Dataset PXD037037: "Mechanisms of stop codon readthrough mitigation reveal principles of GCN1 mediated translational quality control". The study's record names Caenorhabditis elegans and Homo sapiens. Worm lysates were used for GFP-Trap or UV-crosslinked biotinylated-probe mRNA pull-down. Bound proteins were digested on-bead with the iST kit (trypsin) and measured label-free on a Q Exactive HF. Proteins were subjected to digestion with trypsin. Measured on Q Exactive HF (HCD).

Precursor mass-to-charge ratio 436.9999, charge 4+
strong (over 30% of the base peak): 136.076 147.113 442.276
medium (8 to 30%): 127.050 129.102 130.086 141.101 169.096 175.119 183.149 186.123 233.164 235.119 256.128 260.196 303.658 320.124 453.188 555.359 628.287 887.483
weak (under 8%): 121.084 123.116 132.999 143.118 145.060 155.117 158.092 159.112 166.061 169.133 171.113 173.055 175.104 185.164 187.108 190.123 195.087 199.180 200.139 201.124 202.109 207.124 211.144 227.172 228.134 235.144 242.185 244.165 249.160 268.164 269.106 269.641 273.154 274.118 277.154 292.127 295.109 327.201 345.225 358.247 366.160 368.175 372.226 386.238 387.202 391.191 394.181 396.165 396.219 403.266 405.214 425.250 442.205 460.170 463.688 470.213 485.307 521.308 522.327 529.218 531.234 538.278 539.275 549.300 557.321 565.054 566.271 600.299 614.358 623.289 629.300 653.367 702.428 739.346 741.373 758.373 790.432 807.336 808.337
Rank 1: VSK(+57.02)IYPLPHMYVIK
Certainty: 0.80
Next best: (+57.02)-VSKIYPLPHMYVIK, 0.10
Same sequence; the site is what is uncertain.
Protein: Succinate dehydrogenase [ubiquinone] iron-sulfur subunit, mitochondrial (SDHB, P21912)
Taxon: Homo sapiens
Observed mass: 1743.970 Da
Peaks accounted for for the leading candidate: 129.102 y1-H2O, 130.086 y1-NH3, 136.076 immonium Y, 147.113 y1, 159.112 a2, 169.096 b2-H2O, 187.108 b2, 242.185 y2-H2O, 260.196 y2, 366.160 int. PHM, 372.226 b3, 386.238 int. SK(+57.02)I, 387.202 y6-NH3²⁺, 394.181 int. MYV, 485.307 b4, 522.327 y4, 531.234 int. HMYV, 549.300 y13³⁺, 628.287 int. PHMYV, 653.367 y5, 741.373 int. PHMYVI, 790.432 y6, 887.483 y7